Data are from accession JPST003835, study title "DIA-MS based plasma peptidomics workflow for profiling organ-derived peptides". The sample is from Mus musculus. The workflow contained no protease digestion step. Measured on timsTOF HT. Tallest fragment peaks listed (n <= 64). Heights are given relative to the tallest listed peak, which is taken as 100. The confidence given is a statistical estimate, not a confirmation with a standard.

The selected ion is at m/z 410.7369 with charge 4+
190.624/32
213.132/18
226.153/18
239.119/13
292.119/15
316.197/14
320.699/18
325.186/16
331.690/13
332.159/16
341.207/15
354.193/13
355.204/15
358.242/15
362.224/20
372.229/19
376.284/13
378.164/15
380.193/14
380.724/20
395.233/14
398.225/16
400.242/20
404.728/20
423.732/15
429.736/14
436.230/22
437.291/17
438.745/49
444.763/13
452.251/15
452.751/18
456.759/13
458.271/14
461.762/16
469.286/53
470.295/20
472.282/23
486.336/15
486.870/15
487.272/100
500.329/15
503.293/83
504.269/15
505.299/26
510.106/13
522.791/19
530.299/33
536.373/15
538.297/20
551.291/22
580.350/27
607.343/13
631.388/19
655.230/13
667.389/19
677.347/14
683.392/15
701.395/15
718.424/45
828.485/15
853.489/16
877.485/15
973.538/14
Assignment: RTPPKSPSASKSRLQ
Confidence in the match: 99%
Mods: none
Molecular formula: C69H122N24O22
Explained intensity: 37%
Backbone bonds with an ion: 8 of 14
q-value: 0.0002
Source protein: Microtubule-associated protein tau (Mapt, P10637)
Position in protein: 522-536
Organism: Mus musculus
Neutral mass: 1638.918 Da
Order not shown by the fragments: R1-P3, P4-K5, S12-Q15
Fragment matches:
ion	m/z
y5²⁺	316.197
y9³⁺	325.186
y10³⁺	354.193
b3	355.204
y7²⁺	395.233
y8-H2O²⁺	429.736
y8²⁺	438.745
b9-H2O²⁺	452.751
b9²⁺	461.762
y9²⁺	487.272
y4	503.293
b5	580.350
y5	631.388
b6	667.389
y6-NH3	701.395
y6	718.424
y9	973.538